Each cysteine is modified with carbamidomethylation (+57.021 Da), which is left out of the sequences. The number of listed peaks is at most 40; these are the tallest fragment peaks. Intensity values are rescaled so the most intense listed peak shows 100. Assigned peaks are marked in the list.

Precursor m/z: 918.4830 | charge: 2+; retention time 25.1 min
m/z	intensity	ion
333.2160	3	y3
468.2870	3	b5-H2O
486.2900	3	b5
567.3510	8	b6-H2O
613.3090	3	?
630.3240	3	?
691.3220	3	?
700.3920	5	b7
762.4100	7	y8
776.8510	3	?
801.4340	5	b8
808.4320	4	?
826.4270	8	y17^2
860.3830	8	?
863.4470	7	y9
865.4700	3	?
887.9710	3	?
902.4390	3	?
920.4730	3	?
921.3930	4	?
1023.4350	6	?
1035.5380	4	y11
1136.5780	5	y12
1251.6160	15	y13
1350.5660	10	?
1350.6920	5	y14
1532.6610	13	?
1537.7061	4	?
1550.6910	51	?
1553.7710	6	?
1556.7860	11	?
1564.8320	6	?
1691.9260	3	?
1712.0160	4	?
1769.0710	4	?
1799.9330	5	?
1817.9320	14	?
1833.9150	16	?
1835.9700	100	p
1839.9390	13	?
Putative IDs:
- IAVTTVDTTATGGDSIVSK - 0.90
Chemical formula: C77H134N20O31
Calculated monoisotopic mass: 1834.9524 Da
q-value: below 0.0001
Observed mass: 1834.951 Da
Order not shown by the fragments: I1-A2, V3-T5, T9-A10, G12-I16, V17-K19

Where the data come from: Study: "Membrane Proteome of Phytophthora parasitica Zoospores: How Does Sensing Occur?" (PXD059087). The biological source of the sample is Phytophthora nicotianae. The sample: material: zoospore flagella membrane fraction; time: zoospore stage; medium: V8 liquid medium, then 2% water agar for 7 days, zoospores released in water; extract: membrane-enriched (Mem-PER), SDS-PAGE gel band in-gel tryptic digest. Enzyme used for proteolysis: trypsin. Spectrometer: timsTOF Pro.